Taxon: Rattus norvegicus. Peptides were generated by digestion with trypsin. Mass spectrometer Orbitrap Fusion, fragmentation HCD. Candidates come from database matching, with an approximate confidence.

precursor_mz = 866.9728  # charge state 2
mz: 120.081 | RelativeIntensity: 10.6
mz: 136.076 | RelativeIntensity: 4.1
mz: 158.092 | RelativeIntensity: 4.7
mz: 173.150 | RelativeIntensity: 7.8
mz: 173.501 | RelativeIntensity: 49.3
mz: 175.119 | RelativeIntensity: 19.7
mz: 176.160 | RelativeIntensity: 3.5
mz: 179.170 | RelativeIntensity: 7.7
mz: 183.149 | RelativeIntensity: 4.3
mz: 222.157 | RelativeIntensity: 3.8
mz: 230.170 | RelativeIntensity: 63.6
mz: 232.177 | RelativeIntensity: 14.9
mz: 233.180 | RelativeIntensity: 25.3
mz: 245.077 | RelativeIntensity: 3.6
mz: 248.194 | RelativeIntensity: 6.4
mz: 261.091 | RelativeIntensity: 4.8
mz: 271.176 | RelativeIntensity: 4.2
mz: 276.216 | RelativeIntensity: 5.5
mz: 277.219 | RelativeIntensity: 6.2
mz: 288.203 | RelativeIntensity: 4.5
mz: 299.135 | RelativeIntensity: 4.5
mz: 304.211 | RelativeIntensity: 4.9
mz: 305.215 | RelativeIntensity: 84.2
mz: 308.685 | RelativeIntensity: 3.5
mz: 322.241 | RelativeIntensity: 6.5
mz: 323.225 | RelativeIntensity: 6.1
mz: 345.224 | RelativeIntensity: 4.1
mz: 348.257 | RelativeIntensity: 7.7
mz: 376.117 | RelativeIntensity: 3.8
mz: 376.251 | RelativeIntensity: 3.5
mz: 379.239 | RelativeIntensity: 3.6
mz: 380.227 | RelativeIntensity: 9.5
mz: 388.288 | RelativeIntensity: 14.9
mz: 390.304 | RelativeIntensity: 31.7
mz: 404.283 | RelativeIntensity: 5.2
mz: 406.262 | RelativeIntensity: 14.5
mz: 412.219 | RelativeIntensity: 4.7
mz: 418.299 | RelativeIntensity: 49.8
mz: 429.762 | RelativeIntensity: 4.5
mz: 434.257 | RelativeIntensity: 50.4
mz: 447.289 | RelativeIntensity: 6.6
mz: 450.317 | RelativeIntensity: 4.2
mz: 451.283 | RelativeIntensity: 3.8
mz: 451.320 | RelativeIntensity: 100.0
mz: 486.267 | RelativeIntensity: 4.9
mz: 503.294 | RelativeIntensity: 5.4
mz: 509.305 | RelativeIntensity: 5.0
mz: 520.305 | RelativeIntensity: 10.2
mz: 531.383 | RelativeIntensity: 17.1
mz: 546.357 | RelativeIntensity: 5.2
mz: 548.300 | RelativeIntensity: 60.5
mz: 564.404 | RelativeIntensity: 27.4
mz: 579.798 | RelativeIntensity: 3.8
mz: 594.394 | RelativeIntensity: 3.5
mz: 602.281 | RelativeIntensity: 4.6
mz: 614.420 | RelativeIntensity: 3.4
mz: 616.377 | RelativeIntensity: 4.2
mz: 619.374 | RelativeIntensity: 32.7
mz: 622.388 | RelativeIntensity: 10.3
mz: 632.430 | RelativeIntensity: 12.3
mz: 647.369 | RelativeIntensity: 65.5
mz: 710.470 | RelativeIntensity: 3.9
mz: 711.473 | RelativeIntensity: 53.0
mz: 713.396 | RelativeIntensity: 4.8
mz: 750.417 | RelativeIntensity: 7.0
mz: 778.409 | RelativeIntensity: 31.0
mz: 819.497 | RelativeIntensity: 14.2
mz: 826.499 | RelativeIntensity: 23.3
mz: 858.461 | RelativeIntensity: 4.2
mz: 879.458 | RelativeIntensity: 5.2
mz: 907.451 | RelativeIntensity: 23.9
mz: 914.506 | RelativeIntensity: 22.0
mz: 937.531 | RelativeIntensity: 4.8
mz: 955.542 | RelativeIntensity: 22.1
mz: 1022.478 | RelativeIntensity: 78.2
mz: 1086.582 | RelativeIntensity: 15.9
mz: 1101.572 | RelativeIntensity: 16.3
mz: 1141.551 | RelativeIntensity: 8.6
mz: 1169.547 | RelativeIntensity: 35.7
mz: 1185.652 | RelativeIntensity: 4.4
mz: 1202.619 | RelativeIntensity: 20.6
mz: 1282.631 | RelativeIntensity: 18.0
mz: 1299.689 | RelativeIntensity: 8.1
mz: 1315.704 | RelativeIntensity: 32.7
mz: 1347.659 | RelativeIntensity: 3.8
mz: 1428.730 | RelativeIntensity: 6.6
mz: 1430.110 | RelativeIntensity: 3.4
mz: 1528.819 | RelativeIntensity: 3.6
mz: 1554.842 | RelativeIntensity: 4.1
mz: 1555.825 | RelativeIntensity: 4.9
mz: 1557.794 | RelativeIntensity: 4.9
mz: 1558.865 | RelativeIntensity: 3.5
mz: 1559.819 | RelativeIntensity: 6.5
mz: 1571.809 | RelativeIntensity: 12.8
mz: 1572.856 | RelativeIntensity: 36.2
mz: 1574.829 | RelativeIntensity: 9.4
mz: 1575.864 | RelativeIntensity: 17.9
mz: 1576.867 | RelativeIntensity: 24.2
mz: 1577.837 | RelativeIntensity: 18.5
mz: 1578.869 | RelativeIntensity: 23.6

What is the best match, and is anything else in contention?
[TMTpro]-ENVMEDFLK[TMTpro]
Confidence in the match: firm, 99%

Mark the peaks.
y1 at 451.320 | y2 at 564.404 | y3 at 711.473 | y4 at 826.499 | y5 at 955.542 | y6 at 1086.582 | y7 at 1185.652 | y8 at 1299.689 | b1 at 434.257 | b2 at 548.300 | b3 at 647.369 | b4 at 778.409 | b5 at 907.451 | b6 at 1022.478 | b7 at 1169.547 | b8 at 1282.631 | y5-H2O at 937.531 | a1 at 406.262 | a2 at 520.305 | a3 at 619.374 | a4 at 750.417 | a5 at 879.458 | a7 at 1141.551 | parent-NH3 2+ at 858.461 | ED internal at 245.077 | ME internal at 261.091 | MED internal at 376.117 | immonium F at 120.081 | intact tag at 305.215

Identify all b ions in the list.
b1, b2, b3, b4, b5, b6, b7 and b8.

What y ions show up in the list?
y1, y2, y3, y4, y5, y6, y7 and y8.